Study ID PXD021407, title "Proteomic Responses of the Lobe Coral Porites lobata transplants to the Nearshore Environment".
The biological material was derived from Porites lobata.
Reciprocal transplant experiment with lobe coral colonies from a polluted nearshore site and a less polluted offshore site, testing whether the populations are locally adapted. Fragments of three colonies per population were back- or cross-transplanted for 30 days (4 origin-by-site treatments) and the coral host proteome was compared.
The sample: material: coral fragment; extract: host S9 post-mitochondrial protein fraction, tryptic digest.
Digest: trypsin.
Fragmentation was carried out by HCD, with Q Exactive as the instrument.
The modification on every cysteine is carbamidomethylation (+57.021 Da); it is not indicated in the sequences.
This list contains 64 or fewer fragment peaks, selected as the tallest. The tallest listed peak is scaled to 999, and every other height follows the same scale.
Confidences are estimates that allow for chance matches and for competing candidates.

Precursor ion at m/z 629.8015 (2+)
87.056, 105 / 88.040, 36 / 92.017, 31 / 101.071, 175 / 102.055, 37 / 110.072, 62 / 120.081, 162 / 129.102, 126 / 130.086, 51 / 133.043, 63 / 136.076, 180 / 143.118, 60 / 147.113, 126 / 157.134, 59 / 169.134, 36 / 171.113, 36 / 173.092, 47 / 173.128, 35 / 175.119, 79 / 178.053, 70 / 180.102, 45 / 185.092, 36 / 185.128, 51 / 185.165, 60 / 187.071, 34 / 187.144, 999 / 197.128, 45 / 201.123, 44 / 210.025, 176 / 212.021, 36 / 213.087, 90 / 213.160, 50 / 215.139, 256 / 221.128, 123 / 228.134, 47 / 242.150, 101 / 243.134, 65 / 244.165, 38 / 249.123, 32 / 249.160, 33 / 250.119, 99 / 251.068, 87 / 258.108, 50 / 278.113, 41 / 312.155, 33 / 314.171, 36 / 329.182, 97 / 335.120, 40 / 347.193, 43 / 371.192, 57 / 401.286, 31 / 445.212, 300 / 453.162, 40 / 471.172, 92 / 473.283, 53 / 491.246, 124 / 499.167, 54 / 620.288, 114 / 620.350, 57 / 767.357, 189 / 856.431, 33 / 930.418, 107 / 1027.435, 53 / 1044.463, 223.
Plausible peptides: {"TLNYFEGSAEK": "99%"}
Modified residues: none
Chemical formula: C56H83N13O20
Mass error: +0.6 ppm
Matched intensity: 55%
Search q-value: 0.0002
From protein: Tyrosine-protein kinase (PLOB_00032918, A0ABN8NYV5)
Residues: 43-53
Identified fragments:
N immonium 87.056
E immonium 102.055
F immonium 120.081
y1-H2O 129.102
y1-NH3 130.086
Y immonium 136.076
y1 147.113
int EG 187.071
a2 187.144
b2-H2O 197.128
b2 215.139
int LN 228.134
int NY-CO 250.119
int NY 278.113
b3-NH3 312.155
b3 329.182
y3 347.193
y5 491.246
y6 620.288
y7 767.357
y8 930.418
y9-NH3 1027.435
y9 1044.463